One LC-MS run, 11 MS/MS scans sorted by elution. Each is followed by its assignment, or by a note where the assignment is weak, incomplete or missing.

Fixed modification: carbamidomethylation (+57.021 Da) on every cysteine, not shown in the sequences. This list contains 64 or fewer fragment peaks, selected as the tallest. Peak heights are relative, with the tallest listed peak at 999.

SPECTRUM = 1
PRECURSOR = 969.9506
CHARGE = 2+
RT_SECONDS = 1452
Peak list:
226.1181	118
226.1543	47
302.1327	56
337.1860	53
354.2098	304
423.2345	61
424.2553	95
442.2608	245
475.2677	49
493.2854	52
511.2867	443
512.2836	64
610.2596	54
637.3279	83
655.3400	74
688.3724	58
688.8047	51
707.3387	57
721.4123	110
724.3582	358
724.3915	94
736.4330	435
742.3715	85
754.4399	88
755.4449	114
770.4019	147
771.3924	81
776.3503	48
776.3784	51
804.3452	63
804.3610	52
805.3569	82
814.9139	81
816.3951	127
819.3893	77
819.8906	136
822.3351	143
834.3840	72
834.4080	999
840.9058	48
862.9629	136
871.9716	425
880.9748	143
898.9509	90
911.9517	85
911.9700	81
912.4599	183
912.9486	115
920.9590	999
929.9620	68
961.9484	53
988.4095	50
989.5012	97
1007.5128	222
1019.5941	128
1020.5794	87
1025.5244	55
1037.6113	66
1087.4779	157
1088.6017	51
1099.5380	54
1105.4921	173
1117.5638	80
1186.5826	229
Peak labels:
* 442.26 = y4
* 834.41 = y7
* 1117.56 = y10
* 819.39 = y14++
* 302.13 = b3
* 655.34 = b6
* 822.34 = b7
* 1105.49 = b10
* 226.15 = y2-H2O
* 424.26 = y4-H2O
* 511.29 = y5-H3PO4
* 736.43 = y7-H3PO4
* 816.40 = y7-H2O
* 1019.59 = y10-H3PO4
* 1099.54 = y10-H2O
* 1186.58 = y11-H3PO4
* 770.40 = y14-H3PO4++
* 637.33 = b6-H2O
* 724.36 = b7-H3PO4
* 988.41 = b9-H2O
* 1007.51 = b10-H3PO4
* 1087.48 = b10-H2O
* 920.96 = p-H3PO4++
* 226.12 = internal-PQ
* 354.21 = internal-PQK
* 819.89 = y14++ M+1
Best candidate: [+42.0106]-ATSPQKS[+79.9663]PSVPKS[+79.9663]PTPK, probability 85%
PTMs: acetylation on the N-terminus, phosphorylation on S7 and phosphorylation on S13
Error: -1.8 ppm
Share of listed intensity explained: 64%
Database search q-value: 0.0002

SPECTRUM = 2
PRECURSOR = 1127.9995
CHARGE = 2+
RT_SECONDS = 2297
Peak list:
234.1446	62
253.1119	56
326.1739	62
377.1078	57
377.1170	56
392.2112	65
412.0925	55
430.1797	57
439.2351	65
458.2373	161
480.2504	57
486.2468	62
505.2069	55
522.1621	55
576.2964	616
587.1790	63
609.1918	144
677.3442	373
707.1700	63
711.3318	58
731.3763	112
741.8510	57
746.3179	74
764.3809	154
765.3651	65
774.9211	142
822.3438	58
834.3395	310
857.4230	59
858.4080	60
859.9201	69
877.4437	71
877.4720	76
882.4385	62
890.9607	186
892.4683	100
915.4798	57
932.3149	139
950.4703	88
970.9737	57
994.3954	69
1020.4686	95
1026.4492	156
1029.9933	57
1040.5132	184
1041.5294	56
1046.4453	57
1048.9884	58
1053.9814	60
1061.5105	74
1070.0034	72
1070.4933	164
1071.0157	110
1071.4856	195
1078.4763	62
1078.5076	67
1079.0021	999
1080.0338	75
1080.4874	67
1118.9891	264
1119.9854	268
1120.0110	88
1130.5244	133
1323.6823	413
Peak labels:
* 234.14 = y2
* 392.21 = y4
* 576.30 = y6
* 677.34 = y7
* 764.38 = y8
* 877.47 = y9
* 1040.51 = y10
* 1323.68 = y13
* 774.92 = y15++
* 858.41 = y16++
* 1070.49 = y19++
* 377.12 = b3
* 707.17 = b5
* 932.31 = b7
* 746.32 = b12++
* 890.96 = y17-H3PO4++
* 970.97 = y18-H3PO4++
* 522.16 = b4-H2O
* 609.19 = b5-H3PO4
* 834.34 = b7-H3PO4
* 1046.45 = b19-NH3++
* 1079.00 = p-H3PO4++
* 1118.99 = p-H2O++
Best candidate: DTCYS[+79.9663]PKPSVYLSTPSSASK, probability 99%
PTMs: phosphorylation on S5
Error: -0.9 ppm
Share of listed intensity explained: 58%

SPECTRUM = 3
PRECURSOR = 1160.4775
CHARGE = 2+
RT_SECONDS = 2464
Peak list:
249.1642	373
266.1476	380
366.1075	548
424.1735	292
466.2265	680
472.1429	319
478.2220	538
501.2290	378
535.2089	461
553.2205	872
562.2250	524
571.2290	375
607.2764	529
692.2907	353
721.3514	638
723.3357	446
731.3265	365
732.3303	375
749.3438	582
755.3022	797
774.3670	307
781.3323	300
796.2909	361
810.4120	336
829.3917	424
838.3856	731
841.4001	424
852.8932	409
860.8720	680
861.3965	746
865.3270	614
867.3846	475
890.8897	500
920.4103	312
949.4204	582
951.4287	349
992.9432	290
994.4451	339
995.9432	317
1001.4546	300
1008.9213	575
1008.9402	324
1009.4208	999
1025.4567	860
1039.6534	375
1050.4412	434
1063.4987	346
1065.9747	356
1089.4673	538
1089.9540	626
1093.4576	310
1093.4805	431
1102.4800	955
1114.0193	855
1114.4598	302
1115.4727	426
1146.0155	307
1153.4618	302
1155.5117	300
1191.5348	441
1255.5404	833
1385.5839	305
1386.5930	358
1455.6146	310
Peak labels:
* 478.22 = y4
* 867.38 = y7
* 1025.46 = y9
* 1255.54 = y11
* 1455.61 = y13
* 1008.92 = y18++
* 865.33 = b8
* 1191.53 = y11-CH4SO
* 860.87 = y16-H3PO4++
* 571.23 = b6-H3PO4
* 838.39 = b9-H3PO4
* 562.23 = internal-PTS[+79.9663]PV
* 1009.42 = y18++ M+1
Best candidate: ESSPTS[+79.9663]PVAETEGTIM[+15.9949]EESSR, probability 75% or ESSPT[+79.9663]SPVAETEGTIM[+15.9949]EESSR, probability 10% or ESS[+79.9663]PTSPVAETEGTIM[+15.9949]EESSR, probability 10%
The site of the modification is ambiguous.

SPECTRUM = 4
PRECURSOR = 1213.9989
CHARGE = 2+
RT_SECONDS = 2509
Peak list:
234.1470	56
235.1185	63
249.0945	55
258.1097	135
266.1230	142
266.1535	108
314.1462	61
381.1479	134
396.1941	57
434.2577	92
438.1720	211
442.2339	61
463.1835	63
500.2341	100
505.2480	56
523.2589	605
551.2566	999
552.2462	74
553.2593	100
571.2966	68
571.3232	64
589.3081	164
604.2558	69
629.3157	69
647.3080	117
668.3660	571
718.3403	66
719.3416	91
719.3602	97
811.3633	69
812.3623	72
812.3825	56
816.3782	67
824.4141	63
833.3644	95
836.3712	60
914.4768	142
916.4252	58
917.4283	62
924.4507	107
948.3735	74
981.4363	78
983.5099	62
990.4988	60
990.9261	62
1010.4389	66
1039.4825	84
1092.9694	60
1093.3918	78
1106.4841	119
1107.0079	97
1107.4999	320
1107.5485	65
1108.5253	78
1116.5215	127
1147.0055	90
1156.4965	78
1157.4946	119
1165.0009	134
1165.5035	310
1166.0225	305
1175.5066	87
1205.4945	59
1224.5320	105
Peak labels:
* 234.15 = y2
* 434.26 = y4
* 571.32 = y5
* 668.37 = y6
* 1106.48 = y10
* 266.12 = b2
* 381.15 = b3
* 438.17 = b4
* 551.26 = b5
* 811.36 = b7
* 924.45 = b8
* 1039.48 = b9
* 824.41 = y8-H3PO4
* 1175.51 = y11-H3PO4
* 249.09 = b2-NH3
* 948.37 = b17-H3PO4++
* 523.26 = a5
* 1165.00 = p-H3PO4++
* 1205.49 = p-NH3++
* 604.26 = internal-PYIDD
* 1165.50 = p-H3PO4++ M+1
Best candidate: HQDGLPYIDDS[+79.9663]PSSS[+79.9663]PHLSSK, probability 75% or HQDGLPYIDDS[+79.9663]PSS[+79.9663]SPHLSSK, probability 10% or HQDGLPYIDDS[+79.9663]PS[+79.9663]SSPHLSSK, probability 10%
The site of the modification is ambiguous.

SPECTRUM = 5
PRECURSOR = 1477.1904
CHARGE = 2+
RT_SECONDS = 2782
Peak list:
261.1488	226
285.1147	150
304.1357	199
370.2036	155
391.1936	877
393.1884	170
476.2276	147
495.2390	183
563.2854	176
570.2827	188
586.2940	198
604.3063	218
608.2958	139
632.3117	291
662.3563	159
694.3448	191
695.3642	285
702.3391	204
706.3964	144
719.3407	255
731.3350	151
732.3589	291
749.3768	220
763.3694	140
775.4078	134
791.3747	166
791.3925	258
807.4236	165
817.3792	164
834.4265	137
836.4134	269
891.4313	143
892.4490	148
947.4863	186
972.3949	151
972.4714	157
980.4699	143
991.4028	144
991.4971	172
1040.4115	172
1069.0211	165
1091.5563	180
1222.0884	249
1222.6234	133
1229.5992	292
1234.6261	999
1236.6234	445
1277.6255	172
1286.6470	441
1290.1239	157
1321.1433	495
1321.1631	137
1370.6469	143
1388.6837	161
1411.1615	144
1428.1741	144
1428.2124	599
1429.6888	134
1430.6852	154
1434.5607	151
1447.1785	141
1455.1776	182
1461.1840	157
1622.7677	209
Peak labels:
* 391.19 = y3
* 662.36 = y6
* 749.38 = y7
* 836.41 = y8
* 1234.63 = y12
* 1069.02 = y22++
* 1229.60 = y25++
* 732.36 = y7-NH3
* 817.38 = y17-H2O++
* 1277.63 = y26-NH3++
* 1321.14 = y27-NH3++
* 285.11 = b3-H3PO4
* 632.31 = b6-H3PO4
* 719.34 = b7-H3PO4
* 891.43 = b9-H3PO4
* 972.39 = b9-NH3
* 1091.56 = b11-H3PO4
* 1428.21 = p-H3PO4++
* 393.19 = internal-PHSA
Best candidate: S[+79.9663]QSLPHSATVTLGGTSDPSTLSSSALSER, probability 75% or SQS[+79.9663]LPHSATVTLGGTSDPSTLSSSALSER, probability 10%
The site of the modification is ambiguous.

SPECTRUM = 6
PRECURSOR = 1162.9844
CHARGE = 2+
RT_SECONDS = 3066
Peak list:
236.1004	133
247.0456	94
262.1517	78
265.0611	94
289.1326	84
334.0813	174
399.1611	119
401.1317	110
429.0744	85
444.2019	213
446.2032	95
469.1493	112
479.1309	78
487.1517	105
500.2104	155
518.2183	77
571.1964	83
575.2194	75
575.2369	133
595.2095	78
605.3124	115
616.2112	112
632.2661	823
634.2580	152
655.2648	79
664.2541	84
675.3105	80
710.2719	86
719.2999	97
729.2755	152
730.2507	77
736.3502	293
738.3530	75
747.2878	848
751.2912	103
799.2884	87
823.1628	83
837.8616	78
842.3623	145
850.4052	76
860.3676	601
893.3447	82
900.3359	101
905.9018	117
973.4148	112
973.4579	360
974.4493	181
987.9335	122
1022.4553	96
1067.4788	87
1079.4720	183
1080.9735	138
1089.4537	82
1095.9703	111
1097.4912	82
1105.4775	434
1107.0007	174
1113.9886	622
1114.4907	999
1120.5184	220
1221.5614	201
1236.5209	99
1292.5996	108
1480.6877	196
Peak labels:
* 444.20 = y3
* 575.24 = y4
* 632.27 = y5
* 747.29 = y6
* 860.37 = y7
* 973.46 = y8
* 1120.52 = y9
* 1221.56 = y10
* 1292.60 = y11
* 1480.69 = y13
* 905.90 = y16++
* 1079.47 = y19++
* 265.06 = b2
* 616.21 = b5
* 730.25 = b6
* 289.13 = y2-H2O
* 729.28 = y6-H2O
* 842.36 = y7-H2O
* 1022.46 = y18-NH3++
* 247.05 = b2-H2O
* 334.08 = b3-H2O
* 518.22 = b5-H3PO4
* 1113.99 = p-H3PO4++
* 1114.49 = p-H3PO4++ M+1
Best candidate: S[+79.9663]PSYTNDSTATFIIDGMHCK, probability 98%
PTMs: phosphorylation on S1
Error: +2.2 ppm
Share of listed intensity explained: 59%
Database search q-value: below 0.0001

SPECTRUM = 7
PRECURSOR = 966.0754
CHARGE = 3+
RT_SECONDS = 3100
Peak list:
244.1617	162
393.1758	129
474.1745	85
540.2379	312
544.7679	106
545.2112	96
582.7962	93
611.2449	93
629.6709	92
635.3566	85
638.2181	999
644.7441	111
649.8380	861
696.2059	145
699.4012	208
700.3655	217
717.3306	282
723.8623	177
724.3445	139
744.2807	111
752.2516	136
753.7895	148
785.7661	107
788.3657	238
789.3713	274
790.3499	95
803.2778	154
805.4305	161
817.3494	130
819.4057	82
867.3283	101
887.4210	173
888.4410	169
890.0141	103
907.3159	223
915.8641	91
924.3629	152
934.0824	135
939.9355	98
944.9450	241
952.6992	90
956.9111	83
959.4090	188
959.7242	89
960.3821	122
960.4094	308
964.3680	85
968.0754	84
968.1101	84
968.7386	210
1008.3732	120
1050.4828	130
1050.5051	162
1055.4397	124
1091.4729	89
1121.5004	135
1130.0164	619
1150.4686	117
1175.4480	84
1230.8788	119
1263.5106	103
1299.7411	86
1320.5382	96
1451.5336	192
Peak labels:
* 244.16 = y2
* 717.33 = y6
* 788.37 = y7
* 1050.51 = y9
* 723.86 = y13++
* 944.95 = y17++
* 1130.02 = y21++
* 638.22 = b5
* 907.32 = b8
* 1008.37 = b9
* 887.42 = y16-H2O++
* 1121.50 = y21-NH3++
* 540.24 = b5-H3PO4
* 960.41 = p-NH3+++
* 474.17 = internal-CQGQ
Best candidate: FS[+79.9663]PPEPGDTPTDEPDALYVACQGQPK, probability 90%
PTMs: phosphorylation on S2
Error: -9.2 ppm
Share of listed intensity explained: 38%
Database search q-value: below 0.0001

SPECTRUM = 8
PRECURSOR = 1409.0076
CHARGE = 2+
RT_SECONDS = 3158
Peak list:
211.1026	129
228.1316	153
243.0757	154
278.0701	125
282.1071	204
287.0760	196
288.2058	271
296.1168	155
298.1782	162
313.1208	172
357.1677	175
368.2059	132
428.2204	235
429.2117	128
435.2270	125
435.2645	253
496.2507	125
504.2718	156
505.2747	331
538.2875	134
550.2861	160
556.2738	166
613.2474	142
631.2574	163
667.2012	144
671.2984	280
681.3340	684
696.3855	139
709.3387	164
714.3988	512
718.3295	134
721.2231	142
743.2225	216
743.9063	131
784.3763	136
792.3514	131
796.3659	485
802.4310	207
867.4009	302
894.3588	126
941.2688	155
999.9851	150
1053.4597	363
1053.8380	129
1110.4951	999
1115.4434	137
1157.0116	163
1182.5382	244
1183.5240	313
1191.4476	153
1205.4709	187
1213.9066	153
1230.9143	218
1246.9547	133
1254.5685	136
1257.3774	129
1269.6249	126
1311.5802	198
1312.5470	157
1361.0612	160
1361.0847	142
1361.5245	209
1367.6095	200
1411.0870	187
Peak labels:
* 288.21 = y2
* 435.26 = y3
* 681.33 = y5
* 796.37 = y6
* 867.40 = y7
* 1053.46 = y9
* 1110.50 = y10
* 1230.91 = y23++
* 228.13 = b2
* 428.22 = b4
* 556.27 = b5
* 671.30 = b6
Best candidate: VQEAQDSDS[+79.9663]DS[+79.9663]EGGAAGGEADMDFLR, probability 35% or VQEAQDS[+79.9663]DSDS[+79.9663]EGGAAGGEADMDFLR, probability 30% or VQEAQDS[+79.9663]DS[+79.9663]DSEGGAAGGEADMDFLR, probability 25%
The site of the modification is ambiguous.

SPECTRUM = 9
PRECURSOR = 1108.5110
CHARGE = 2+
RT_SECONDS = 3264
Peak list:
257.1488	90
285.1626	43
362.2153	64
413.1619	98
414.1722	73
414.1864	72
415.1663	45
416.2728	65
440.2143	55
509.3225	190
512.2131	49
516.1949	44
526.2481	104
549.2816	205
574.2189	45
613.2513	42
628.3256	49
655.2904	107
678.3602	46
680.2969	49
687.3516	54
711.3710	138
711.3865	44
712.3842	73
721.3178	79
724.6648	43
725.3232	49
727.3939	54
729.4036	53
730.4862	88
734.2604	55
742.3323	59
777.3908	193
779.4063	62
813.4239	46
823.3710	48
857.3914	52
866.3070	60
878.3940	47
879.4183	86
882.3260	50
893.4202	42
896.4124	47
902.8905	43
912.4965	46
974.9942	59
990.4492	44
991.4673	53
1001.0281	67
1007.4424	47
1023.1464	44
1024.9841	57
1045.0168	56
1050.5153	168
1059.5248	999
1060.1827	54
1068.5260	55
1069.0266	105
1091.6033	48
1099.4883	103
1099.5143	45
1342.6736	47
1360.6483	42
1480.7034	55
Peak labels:
* 549.28 = y5
* 777.39 = y7
* 1007.44 = y9
* 896.41 = y17-H3PO4++
* 509.32 = b5-H3PO4
* 711.37 = b7-H3PO4
* 991.47 = b9-H2O
* 879.42 = b17-H3PO4++
* 1059.52 = p-H3PO4++
* 1099.51 = p-H2O++
Best candidate: VRAS[+79.9663]LSDLSSLDDVEGMSVR, probability 60% or VRASLS[+79.9663]DLSSLDDVEGMSVR, probability 25%
The site of the modification is ambiguous.

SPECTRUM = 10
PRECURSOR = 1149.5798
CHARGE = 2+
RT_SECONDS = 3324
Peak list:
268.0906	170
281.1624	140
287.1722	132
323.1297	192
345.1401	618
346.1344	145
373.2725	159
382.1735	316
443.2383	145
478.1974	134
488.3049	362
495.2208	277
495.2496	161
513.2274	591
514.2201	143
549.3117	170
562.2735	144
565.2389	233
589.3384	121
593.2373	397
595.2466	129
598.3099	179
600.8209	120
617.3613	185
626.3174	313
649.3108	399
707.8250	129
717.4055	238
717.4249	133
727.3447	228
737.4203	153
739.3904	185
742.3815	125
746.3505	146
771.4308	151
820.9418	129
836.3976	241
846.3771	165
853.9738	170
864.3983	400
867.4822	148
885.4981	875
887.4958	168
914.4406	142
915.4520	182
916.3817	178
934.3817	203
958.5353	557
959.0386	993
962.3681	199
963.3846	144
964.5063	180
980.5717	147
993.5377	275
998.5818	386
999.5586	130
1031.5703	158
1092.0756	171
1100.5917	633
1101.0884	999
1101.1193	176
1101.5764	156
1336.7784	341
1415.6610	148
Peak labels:
* 373.27 = y3
* 488.30 = y4
* 717.41 = y6
* 885.50 = y8
* 998.58 = y9
* 1336.78 = y12
* 737.42 = y13++
* 958.54 = y17++
* 593.24 = b5
* 962.37 = b8
* 771.43 = y7-NH3
* 867.48 = y8-H2O
* 980.57 = y9-H2O
* 993.54 = y18-NH3++
* 382.17 = b4-H3PO4
* 495.25 = b5-H3PO4
* 727.34 = b7-H3PO4
* 864.40 = b8-H3PO4
* 742.38 = b14-H3PO4++
* 914.44 = b17-H3PO4++
* 565.24 = a5
* 934.38 = a8
* 1100.59 = p-H3PO4++
* 345.14 = internal-TQD
* 513.23 = internal-PATQD
* 959.04 = y17++ M+1
* 1101.09 = p-H3PO4++ M+1
Best candidate: S[+79.9663]QSPLMTHPQILPATQDILK, probability 85% or SQS[+79.9663]PLMTHPQILPATQDILK, probability 10%
The site of the modification is ambiguous.
PTMs: phosphorylation on S1
Error: -1.7 ppm
Share of listed intensity explained: 61%
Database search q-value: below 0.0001

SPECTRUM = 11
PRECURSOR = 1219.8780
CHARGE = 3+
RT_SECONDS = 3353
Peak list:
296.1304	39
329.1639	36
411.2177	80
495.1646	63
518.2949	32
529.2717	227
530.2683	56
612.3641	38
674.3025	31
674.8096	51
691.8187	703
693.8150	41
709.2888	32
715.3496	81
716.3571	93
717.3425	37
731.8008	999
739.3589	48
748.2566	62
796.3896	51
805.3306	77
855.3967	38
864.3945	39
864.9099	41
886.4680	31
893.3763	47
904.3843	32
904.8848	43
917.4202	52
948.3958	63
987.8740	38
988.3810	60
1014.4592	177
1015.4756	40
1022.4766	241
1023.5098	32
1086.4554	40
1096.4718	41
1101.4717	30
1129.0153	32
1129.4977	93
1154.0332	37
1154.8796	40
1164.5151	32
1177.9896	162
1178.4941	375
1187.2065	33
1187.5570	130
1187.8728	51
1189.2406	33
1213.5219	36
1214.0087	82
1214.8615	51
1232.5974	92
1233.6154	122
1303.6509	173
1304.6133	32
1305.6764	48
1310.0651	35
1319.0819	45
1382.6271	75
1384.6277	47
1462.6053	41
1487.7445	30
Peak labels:
* 529.27 = y4
* 715.35 = y5
* 917.42 = y7
* 1014.46 = y8
* 1462.61 = y12
* 731.80 = y12++
* 805.33 = y13++
* 904.38 = y15++
* 987.87 = y16++
* 1177.99 = y20++
* 1213.52 = y21++
* 411.22 = b4
* 739.36 = b8
* 796.39 = b9
* 1022.48 = b11
* 1232.60 = b13
* 1303.65 = b14
* 1487.74 = b16
* 855.40 = y15-H3PO4++
* 1129.02 = y20-H3PO4++
* 1164.52 = y21-H3PO4++
* 1310.07 = y23-NH3++
* 1382.63 = y25-H3PO4++
* 1187.21 = p-H3PO4+++
* 709.29 = internal-PVS[+79.9663]PTF
* 904.88 = y15++ M+1
* 988.38 = y16++ M+1
* 1178.49 = y20++ M+1
Best candidate: APELPSGSGPEPLAPSPVS[+79.9663]PTFPPSS[+79.9663]PSDWPQER, probability 60% or APELPSGSGPEPLAPSPVS[+79.9663]PTFPPS[+79.9663]SPSDWPQER, probability 10% or APELPSGSGPEPLAPS[+79.9663]PVSPTFPPSS[+79.9663]PSDWPQER, probability 10%
The site of the modification is ambiguous.

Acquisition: The sample was sourced from Homo sapiens. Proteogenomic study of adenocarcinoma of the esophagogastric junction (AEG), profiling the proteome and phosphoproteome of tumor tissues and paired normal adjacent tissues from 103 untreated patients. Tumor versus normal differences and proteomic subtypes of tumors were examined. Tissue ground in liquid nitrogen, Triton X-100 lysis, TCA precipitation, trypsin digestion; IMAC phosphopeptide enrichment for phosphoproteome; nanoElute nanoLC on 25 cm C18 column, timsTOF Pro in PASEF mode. The peptides come from proteins digested with trypsin.